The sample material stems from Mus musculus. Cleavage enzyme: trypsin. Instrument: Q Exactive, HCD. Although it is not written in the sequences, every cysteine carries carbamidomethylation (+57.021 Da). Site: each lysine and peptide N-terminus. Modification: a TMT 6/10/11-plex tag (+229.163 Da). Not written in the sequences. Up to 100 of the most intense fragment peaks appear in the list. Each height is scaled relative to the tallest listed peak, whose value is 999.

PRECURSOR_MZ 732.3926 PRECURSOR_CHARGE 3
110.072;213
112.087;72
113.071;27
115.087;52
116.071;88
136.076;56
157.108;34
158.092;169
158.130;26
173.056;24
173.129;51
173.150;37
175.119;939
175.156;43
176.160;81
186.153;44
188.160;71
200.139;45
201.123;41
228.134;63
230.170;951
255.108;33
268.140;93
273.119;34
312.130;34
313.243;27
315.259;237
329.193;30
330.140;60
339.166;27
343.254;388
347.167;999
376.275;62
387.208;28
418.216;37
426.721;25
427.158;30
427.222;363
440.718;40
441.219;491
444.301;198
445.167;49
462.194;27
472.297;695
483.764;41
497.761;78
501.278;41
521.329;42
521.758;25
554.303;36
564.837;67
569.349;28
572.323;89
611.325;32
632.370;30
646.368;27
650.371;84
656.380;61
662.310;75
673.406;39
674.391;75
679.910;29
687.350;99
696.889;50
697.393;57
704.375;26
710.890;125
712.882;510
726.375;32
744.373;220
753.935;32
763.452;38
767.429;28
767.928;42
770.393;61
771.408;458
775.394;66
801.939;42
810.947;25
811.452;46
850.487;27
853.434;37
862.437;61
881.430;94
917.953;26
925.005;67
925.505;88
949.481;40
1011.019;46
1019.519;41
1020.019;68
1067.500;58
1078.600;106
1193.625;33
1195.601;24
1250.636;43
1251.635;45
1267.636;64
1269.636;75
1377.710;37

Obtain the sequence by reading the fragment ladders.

The precursor has m/z 732.3926 and charge 3+, which gives a neutral mass of 2194.156 Da.

y ions, from the C-terminus, starting at water plus a proton (19.018):
y1 175.119: +156.101 = R
y3 347.167: +172.048 = perhaps D + G (order unknown)
y4 462.194: +115.027 = D
y6 662.310: +200.116 = perhaps L/I + S, or T + V (order unknown)
y7 775.394: +113.084 = L/I
y9 1067.500: +292.106 = perhaps E + Y (order unknown)
Remaining mass between the last y ion and MH+: 1127.66 = a gap, left open

The b series is read from the N-terminus and starts from a proton (1.007):
b1 343.254: +342.247 = L/I with the terminal +229.16
b2 472.297: +129.043 = E
b3 569.349: +97.052 = P
b4 656.380: +87.031 = S
b5 771.408: +115.028 = maybe D

Given the precursor mass, the b ion at 771.408 and the y ion at 1067.500 break bonds that are 357.26 apart: K(+229.16)

From these steps alone: LEPS<gap 115.028>K<gap 292.106>L<gap 200.116>D<gap 172.048>R. L is written for L/I.

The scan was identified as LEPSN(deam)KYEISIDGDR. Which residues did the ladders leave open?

115.028 = N(deam) (calculated 115.027)
292.106 = YE (calculated 292.106)
200.116 = SI (calculated 200.116)
172.048 = GD (calculated 172.048)
The whole peptide comes to 2194.152 Da, against 2194.156 measured.

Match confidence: 0.99
Annotation: Imm-R-NH3 at 112.087 | Imm-Y at 136.076 | y1-H2O at 157.108 | y1-NH3 at 158.092 | DG internal at 173.056 | IS-CO internal at 173.129 | y1 at 175.119 | IS internal at 201.123 | whole tag at 230.170 | y2-NH3 at 273.119 | a1 at 315.259 | y3-NH3 at 330.140 | b1 at 343.254 | y3 at 347.167 | a2 at 444.301 | y4-NH3 at 445.167 | y4 at 462.194 | b2 at 472.297 | KY internal at 521.329 | b6(2+) at 564.837 | b3 at 569.349 | b7(2+) at 646.368 | KYE internal at 650.371 | b4 at 656.380 | y6 at 662.310 | y10-NH3(2+) at 704.375 | b8(2+) at 710.890 | y10(2+) at 712.882 | KYEI internal at 763.452 | b9(2+) at 767.429 | b9(2+) M+1 at 767.928 | y11(2+) at 770.393 | b5 at 771.408 | y7 at 775.394 | b10-H2O(2+) at 801.939 | b10(2+) at 810.947 | b10(2+) M+1 at 811.452 | y13-H2O(2+) at 853.434 | y13(2+) at 862.437 | y14-H2O(2+) at 917.953 | b12(2+) at 925.005 | b12(2+) M+1 at 925.505 | PSN(deam)KYE internal at 949.481 | b14(2+) at 1011.019 | y9 at 1067.500